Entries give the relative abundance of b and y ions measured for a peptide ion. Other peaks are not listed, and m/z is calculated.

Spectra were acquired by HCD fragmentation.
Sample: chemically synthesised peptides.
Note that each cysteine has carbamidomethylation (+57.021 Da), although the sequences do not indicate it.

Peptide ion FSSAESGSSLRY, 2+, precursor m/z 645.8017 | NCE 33
182.081 1 y_1
235.108 19 b_2
322.140 4 b_3
338.182 6 y_2
393.177 3 b_4
451.266 4 y_3
522.219 2 b_5
538.298 10 y_4
625.330 12 y_5
682.352 43 y_6
769.384 100 y_7
898.427 59 y_8
969.464 30 y_9
1056.496 44 y_10
1143.528 19 y_11

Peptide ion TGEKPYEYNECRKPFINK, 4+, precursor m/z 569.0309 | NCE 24
131.081 14 y_2 2+
147.113 13 y_1
159.076 26 b_2
288.119 10 b_3
309.684 10 y_5 2+
403.190 21 b_7 2+
490.250 27 y_11 3+
531.797 20 y_8 2+
533.265 11 y_12 3+
596.319 23 y_9 2+
619.970 25 y_14 3+
653.340 45 y_10 2+
662.668 25 y_15 3+
676.330 11 b_6
705.682 33 y_16 3+
724.690 100 y_17 3+
734.872 44 y_11 2+
799.393 15 y_12 2+
805.373 28 b_7
929.451 18 y_14 2+

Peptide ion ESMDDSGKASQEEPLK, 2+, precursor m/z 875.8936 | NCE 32
147.113 38 y_1
217.082 12 b_2
260.197 9 y_2
357.250 100 y_3
486.292 9 y_4
587.309 12 y_11 2+
615.335 9 y_5
644.823 22 y_12 2+
702.336 11 y_13 2+
767.856 28 y_14 2+
811.372 11 y_15 2+
830.425 35 y_7
901.463 63 y_8
921.362 11 b_9
1029.557 8 y_9
1086.579 24 y_10
1173.611 25 y_11
1394.538 27 b_13
1403.665 23 y_13

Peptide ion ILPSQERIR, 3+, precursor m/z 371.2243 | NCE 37
175.119 56 y_1
222.656 13 y_3 2+
227.175 11 b_2
287.177 2 y_4 2+
288.203 16 y_2
351.206 9 y_5 2+
394.722 61 y_6 2+
443.249 100 y_7 2+
444.304 5 y_3
499.791 4 y_8 2+
573.347 4 y_4
668.361 4 b_6
701.405 6 y_5
788.437 18 y_6

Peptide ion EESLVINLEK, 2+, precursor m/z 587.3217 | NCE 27
147.113 6 y_1
259.092 18 b_2
276.155 7 y_2
346.124 6 b_3
358.221 2 y_6 2+
389.239 7 y_3
414.763 3 y_7 2+
458.279 2 y_8 2+
459.209 4 b_4
503.282 34 y_4
558.277 3 b_5
616.366 100 y_5
715.435 100 y_6
828.519 18 y_7
915.551 61 y_8
1044.594 3 y_9

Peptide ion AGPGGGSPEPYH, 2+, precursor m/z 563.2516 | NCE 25
129.066 1 b_2
156.077 6 y_1
226.119 1 b_3
283.140 5 b_4
319.140 1 y_2
340.162 4 b_5
397.183 2 b_6
416.193 7 y_3
484.215 4 b_7
499.222 100 y_10 2+
527.733 17 y_11 2+
545.235 1 y_4
642.288 14 y_5
710.310 2 b_9
729.320 4 y_6
786.342 7 y_7
843.363 11 y_8
900.385 10 y_9
970.427 2 b_11
997.437 2 y_10